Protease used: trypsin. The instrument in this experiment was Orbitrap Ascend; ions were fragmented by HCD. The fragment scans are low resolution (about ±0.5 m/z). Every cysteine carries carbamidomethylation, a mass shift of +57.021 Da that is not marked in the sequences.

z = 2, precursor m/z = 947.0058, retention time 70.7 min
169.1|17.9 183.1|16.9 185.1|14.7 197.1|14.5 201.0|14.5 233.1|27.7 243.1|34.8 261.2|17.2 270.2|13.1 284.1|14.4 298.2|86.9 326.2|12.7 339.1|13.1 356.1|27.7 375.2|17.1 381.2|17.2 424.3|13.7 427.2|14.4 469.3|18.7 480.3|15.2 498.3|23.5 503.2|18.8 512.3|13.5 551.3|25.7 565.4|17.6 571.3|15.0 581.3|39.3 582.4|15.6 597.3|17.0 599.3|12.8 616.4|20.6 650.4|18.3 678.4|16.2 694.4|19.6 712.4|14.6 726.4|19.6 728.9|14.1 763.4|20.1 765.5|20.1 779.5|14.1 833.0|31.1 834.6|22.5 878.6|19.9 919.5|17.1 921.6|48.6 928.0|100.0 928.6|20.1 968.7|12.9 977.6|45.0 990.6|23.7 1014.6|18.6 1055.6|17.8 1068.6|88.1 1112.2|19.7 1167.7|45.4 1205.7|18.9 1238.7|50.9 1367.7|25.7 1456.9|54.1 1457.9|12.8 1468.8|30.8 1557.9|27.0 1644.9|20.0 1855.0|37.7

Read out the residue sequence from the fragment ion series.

Converting the precursor at m/z 947.0058 (2+) to neutral mass gives 1891.997 Da.

y series, reading in from the C-terminus, initial value water plus a proton (19.018):
y ion 185.1: +166.1 = unidentified residues
y ion 551.3: +366.2 = unidentified residues
y ion 650.4: +99.1 = V
y ion 763.4: +113.0 = L/I
y ion 834.6: +71.2 = A
y ion 921.6: +87.0 = S
y ion 1068.6: +147.0 = F
y ion 1167.7: +99.1 = V
y ion 1238.7: +71.0 = A
y ion 1367.7: +129.0 = E
y ion 1468.8: +101.1 = T
Delta (MH+ - last y): 424.2 = unidentified residues

Take a proton (1.007) as the start and read the b series from the N-terminus:
b ion 326.2: +325.2 = unidentified residues
b ion 726.4: +400.2 = unidentified residues

Between the cleavages of b 326.2 and y 1468.8, by the precursor mass: 99.0 = V

These singly charged ions give only part of the sequence: [325.2]VTEAVFSALV[366.2][166.1]. I and L are not distinguished.

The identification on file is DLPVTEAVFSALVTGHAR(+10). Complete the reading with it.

DLP accounts for the 325.2 gap (calc. 325.164).
TGHA accounts for the 366.2 gap (calc. 366.165).
R(+10) accounts for the 166.1 gap (calc. 166.109).
The peptide's calculated mass is 1892.003 Da.

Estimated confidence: firm, 99%
Marked peaks: 1068.6 -> y10 | 298.2 -> a3 | 1238.7 -> y12 | 921.6 -> y9 | 1167.7 -> y11 | 833.0 -> y16^2+ | 1468.8 -> y14 | 551.3 -> y5 | 1367.7 -> y13 | 498.3 -> a5 | 834.6 -> y8 | 763.4 -> y7 | 726.4 -> b7 | 650.4 -> y6 | 375.2 -> y3-H2O | 185.1 -> y1 | 201.0 -> a2 | 326.2 -> b3